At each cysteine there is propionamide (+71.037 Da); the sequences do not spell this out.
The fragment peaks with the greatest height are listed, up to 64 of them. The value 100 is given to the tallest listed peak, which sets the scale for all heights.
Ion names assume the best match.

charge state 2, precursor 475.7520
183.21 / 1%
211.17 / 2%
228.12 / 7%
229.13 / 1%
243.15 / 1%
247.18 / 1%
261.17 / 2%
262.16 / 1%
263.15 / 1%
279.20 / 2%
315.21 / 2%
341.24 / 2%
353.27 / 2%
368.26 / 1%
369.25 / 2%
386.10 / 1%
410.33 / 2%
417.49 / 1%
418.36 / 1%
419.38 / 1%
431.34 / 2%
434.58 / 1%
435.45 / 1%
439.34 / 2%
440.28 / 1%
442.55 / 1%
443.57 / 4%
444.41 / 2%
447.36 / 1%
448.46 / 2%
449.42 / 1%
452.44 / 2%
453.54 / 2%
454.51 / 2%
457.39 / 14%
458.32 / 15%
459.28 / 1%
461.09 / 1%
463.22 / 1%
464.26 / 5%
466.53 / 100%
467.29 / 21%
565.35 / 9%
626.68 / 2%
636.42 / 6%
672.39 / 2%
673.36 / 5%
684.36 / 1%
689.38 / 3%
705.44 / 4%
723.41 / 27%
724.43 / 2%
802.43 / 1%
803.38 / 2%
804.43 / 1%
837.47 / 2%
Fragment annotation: 464.26 is y4 | 565.35 is y5 | 636.42 is y6 | 723.41 is y7 | 837.47 is y8 | 228.12 is b2 | 705.44 is y7-H2O | 353.27 is y7-H2O++ | 410.33 is y8-H2O++ | 211.17 is b2-NH3 | 466.53 is p-H2O++ | 724.43 is y7 13C
Sequence: LNSATGLM(ox)K (prob. 0.99)
Modified residues: oxidation on M8
Precursor error: -0.9 ppm
Bonds covered: 5 of 8
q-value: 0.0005
Taxon: Clostridioides difficile

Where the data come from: Material from Clostridioides difficile 630 was analysed. Recorded for this sample: strain: 630Δerm; material: cells; extract: cytosolic protein fraction; medium: brain heart infusion (BHI) complex medium; time: late exponential phase; internal standard: 15N-labelled cells grown on 15N-CDCM. Cleaved with trypsin. Instrument: LTQ Orbitrap Velos (fragmentation by CID). Low-resolution MS/MS; allow 0.5 m/z on fragment masses.